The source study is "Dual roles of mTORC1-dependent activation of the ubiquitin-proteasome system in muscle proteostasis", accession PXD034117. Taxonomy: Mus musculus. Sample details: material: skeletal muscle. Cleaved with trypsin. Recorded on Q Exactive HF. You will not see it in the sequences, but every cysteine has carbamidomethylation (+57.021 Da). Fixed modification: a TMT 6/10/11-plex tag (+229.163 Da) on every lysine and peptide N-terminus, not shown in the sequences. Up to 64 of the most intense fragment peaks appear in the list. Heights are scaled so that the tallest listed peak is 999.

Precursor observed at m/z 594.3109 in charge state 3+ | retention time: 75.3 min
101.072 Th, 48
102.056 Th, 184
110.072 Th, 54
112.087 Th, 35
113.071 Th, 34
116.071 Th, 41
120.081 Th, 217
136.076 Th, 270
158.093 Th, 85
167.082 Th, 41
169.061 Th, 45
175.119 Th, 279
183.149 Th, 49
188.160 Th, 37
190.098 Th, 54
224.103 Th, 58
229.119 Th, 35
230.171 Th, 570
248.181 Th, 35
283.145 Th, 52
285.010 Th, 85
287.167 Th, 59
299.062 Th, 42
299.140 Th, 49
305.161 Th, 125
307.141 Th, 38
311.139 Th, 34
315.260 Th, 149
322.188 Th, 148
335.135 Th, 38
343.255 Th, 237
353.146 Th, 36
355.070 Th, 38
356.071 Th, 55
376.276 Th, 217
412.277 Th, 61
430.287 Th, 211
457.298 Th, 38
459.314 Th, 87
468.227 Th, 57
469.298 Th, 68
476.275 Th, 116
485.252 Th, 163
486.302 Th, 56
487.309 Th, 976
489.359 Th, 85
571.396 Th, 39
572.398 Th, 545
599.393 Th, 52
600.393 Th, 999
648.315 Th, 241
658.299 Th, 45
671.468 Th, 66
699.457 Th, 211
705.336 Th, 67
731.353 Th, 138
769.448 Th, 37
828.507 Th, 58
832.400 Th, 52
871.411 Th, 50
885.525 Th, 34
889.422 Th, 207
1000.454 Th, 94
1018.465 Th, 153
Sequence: ISGLVEGTM[Oxidation]YYFR - very high, 99%
Modifications: oxidation on M9 | Error: +2.3 ppm | Protein match: Titin (Ttn, A2ASS6) | Protein's organism: Mus musculus | Precursor neutral mass: 1779.911 Da
Ions assigned: 102.056 -> Imm-E, 112.087 -> Imm-R-NH3, 120.081 -> Imm-F, 136.076 -> Imm-Y, 158.093 -> y1-NH3, 175.119 -> y1, 229.119 -> int(VE), 230.171 -> tag ion, 283.145 -> int(YF-CO), 305.161 -> y2-NH3, 311.139 -> int(YF), 315.260 -> a1, 322.188 -> y2, 343.255 -> b1, 412.277 -> b2-H2O, 430.287 -> b2, 459.314 -> a3, 468.227 -> y3-NH3, 469.298 -> b3-H2O, 485.252 -> y3, 487.309 -> b3, 572.398 -> a4, 600.393 -> b4, 648.315 -> y4, 671.468 -> a5, 699.457 -> b5, 731.353 -> y5-CH4SO, 828.507 -> b6, 832.400 -> y6-CH4SO, 885.525 -> b7, 889.422 -> y7-CH4SO, 1018.465 -> y8-CH4SO